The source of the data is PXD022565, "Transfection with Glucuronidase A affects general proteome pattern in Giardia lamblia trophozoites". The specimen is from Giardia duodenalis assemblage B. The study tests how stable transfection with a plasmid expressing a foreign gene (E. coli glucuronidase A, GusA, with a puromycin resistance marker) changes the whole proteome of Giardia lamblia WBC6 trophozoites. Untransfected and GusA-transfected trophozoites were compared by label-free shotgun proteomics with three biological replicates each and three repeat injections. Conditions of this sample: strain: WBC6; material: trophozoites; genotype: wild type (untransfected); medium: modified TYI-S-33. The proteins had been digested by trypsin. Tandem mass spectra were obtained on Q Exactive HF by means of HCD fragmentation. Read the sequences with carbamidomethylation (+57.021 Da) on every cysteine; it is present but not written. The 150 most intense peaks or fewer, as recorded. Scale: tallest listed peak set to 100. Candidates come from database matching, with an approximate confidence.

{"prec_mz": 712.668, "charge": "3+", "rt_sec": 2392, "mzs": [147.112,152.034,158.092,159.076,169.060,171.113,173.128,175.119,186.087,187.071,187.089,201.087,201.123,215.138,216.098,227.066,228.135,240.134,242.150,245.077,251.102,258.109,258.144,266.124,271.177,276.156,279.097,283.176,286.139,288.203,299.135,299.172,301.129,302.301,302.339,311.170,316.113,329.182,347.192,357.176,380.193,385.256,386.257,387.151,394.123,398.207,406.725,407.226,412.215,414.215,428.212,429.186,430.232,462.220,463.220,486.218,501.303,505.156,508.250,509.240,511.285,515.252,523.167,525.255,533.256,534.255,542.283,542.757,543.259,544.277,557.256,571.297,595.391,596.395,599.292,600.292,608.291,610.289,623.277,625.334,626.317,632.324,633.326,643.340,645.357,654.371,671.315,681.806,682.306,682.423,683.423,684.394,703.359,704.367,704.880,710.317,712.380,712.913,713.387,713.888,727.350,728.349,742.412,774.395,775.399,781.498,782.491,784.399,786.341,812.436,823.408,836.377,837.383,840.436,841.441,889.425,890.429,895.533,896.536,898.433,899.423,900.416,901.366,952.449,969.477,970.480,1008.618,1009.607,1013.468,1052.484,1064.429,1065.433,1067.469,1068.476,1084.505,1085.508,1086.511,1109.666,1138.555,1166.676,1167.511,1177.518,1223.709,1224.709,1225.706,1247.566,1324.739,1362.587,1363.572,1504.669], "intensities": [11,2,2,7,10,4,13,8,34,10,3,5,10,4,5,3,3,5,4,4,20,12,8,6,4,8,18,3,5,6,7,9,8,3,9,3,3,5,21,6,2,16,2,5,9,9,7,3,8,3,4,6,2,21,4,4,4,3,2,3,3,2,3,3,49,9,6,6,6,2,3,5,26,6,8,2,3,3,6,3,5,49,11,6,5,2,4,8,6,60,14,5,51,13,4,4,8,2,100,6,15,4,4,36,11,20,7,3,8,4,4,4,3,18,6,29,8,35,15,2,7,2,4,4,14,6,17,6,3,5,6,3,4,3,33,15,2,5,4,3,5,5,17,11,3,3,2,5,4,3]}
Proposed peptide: ANIYHQLEDYDAAVADAEK
Confidence: 0.99
Lower-ranked matches: none found
Modified residues: none
Elemental formula: C93H138N24O34
Intensity explained: 54%
Neutral mass: 2134.982 Da
Ion assignments: 703.359 y7 | 533.256 y5 | 632.324 y6 | 774.395 y8 | 186.087 b2 | 1084.505 b9 | 889.425 y9 | 347.192 y3 | 462.220 y4 | 251.102 internal DY-CO | 279.097 internal DY | 840.436 b7 | 727.350 b6 | 1085.508 b9 iso1 | 969.477 b8 | 704.367 y7 iso1 | 258.109 internal DAA | 775.399 y8 iso1 | 633.326 y6 iso1 | 147.112 y1 | 169.060 b2-NH3 | 187.071 internal DA | 534.255 y5 iso1 | 394.123 internal DYD | 299.172 b3 | 276.156 y2 | 890.429 y9 iso1 | 599.292 b5 | 681.806 b11++ | 301.129 internal YH | 258.144 y2-H2O | 159.076 internal DA-CO | 357.176 internal DAAV | 542.757 b9++ | 970.480 b8 iso1 | 429.186 internal YHQ | 543.259 b9++ iso1 | 841.441 b7 iso1 | 682.306 b11++ iso1 | 266.124 internal HQ | 1362.587 b11 | 329.182 y3-H2O | 387.151 internal ADAE | 1052.484 y10 | 201.087 internal AE | 571.297 a5 | 286.139 internal VAD | 1167.511 y11 | 1067.469 b9-NH3 | 823.408 b7-NH3 | 728.349 b6 iso1 | 171.113 internal AV | 710.317 b6-NH3 | 486.218 internal QLED | 242.150 internal QL | 952.449 b8-NH3 | 463.220 y4 iso1 | 271.177 a3 | 812.436 a7 | 245.077 internal ED | 1247.566 b10 | 228.135 internal NI | 227.066 internal ED-H2O | 523.167 internal EDYD | 414.215 internal IYH | 316.113 internal DAE | 1504.669 b13 | 187.089 b2 iso1 | 1068.476 b9-NH3 iso1 | 158.092 a2 | 600.292 b5 iso1 | 508.250 internal HQLE | 1086.511 b9 iso2
Likely co-fragmented peptide: VTGGTLNVSPLPIR (2+), giving 175.119 y1 | 201.123 b2 | 288.203 y2 | 385.256 y3 | 595.391 y5 | 643.340 b7 | 682.423 y6 | 742.412 b8 | 895.533 y8 | 1008.618 y9 | 1109.666 y10 | 1223.709 y12